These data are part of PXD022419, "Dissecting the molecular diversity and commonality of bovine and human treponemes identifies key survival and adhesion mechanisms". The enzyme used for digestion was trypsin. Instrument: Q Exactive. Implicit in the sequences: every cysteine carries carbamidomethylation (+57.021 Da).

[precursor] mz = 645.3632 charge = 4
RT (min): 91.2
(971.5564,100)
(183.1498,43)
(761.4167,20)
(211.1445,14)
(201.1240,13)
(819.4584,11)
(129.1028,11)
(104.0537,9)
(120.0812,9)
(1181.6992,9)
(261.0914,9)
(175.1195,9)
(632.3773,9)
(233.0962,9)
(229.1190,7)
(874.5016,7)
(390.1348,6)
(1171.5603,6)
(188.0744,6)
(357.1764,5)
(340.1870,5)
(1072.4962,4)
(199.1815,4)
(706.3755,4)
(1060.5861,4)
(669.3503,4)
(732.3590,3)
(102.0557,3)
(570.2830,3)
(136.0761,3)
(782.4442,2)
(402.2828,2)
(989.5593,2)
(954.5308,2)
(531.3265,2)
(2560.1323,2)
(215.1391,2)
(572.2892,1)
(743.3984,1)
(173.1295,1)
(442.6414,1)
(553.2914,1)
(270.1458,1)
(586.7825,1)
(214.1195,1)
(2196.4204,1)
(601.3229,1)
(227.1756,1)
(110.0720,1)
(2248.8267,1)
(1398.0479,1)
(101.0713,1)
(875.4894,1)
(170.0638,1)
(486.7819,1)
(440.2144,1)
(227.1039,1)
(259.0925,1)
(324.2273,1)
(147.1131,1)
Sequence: MEEIKTPEGGVLIPIPIETEVKR
Chance of being right: 0.99
Alternative assignments: nothing close
Monoisotopic mass: 2577.4088 Da; Error: +5.8 ppm; Intensity explained: 74%; Bond coverage: 13 of 22; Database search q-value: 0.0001; From protein: DNA gyrase subunit A (gyrA, A0AA87NPH2); Protein positions: 1-23; Precursor neutral mass: 2577.424 Da
Ion assignments:
175.1195 → y1
402.2828 → y3
531.3265 → y4
632.3773 → y5
761.4167 → y6
874.5016 → y7
971.5564 → y8
1181.6992 → y10
261.0914 → b2
390.1348 → b3
732.3590 → b6
1072.4962 → b10
1171.5603 → b11
743.3984 → y6-H2O
954.5308 → y8-NH3
233.0962 → a2
183.1498 → int(IP-CO)
199.1815 → int(LI-CO)
211.1445 → int(IP)
214.1195 → int(GGV)
227.1039 → int(PE)
227.1756 → int(LI)
259.0925 → int(EE)
324.2273 → int(LIP)
340.1870 → int(PIE)
440.2144 → int(PEGGV)
570.2830 → int(PIETE)
669.3503 → int(PIETEV)
102.0557 → imm. E
104.0537 → imm. M
Apparently also in the isolation window: DLAGILTTLSER (2+, m/z 644.86): b2 229.1190, b4 357.1764, y6 706.3755, y7 819.4584, y9 989.5593